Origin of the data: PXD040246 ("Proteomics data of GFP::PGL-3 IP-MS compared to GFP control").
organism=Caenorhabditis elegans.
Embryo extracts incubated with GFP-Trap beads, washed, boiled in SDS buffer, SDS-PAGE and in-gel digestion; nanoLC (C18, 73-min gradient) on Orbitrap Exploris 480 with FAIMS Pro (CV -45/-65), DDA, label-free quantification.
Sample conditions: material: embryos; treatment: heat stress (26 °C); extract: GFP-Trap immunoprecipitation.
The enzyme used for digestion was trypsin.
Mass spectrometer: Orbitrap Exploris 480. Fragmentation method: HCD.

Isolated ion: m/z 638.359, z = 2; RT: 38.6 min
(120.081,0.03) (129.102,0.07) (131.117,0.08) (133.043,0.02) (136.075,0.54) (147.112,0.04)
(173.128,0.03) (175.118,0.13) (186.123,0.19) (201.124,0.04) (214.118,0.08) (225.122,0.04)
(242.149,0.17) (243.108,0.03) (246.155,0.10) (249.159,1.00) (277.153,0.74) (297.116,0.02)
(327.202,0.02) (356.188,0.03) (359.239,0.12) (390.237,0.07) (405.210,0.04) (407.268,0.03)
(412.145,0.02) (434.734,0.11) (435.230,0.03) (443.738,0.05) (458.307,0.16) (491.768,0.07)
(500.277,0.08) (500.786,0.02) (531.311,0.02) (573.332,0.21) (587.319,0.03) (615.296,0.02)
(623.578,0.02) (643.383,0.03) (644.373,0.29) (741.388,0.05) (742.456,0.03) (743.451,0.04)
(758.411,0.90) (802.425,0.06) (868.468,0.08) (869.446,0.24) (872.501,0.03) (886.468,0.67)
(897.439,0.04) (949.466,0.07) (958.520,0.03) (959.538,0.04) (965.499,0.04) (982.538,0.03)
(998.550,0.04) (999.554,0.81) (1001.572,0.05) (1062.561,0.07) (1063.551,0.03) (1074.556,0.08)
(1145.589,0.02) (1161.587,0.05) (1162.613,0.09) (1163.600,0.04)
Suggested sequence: LYLQNADVIAR (confident)
Formula: C57H94N16O17
Monoisotopic mass: 1274.6983 Da
Explained intensity: 80%
Source protein: ATP-dependent DNA helicase (CELE_Y69H2.7, K8F7X9)
Location: 193-203
Taxon: Caenorhabditis elegans
Precursor neutral mass: 1274.703 Da
Peak identities:
ion	m/z
y(1)	175.118
y(2)	246.155
y(3)	359.239
y(4)	458.307
y(5)	573.332
y(6)	644.373
y(7)	758.411
y(8)	886.468
y(8)^2	443.738
y(9)	999.554
y(9)^2	500.277
y(10)	1162.613
b(2)	277.153
b(3)	390.237
y(7)-17	741.388
y(8)-18	868.468
y(8)-17	869.446
y(8)-18^2	434.734
y(8)-17^2	435.230
y(9)-17^2	491.768
y(10)-17	1145.589
a(2)	249.159
LQ internal	242.149
QN internal	243.108
YLQ internal	405.210
imm Y	136.075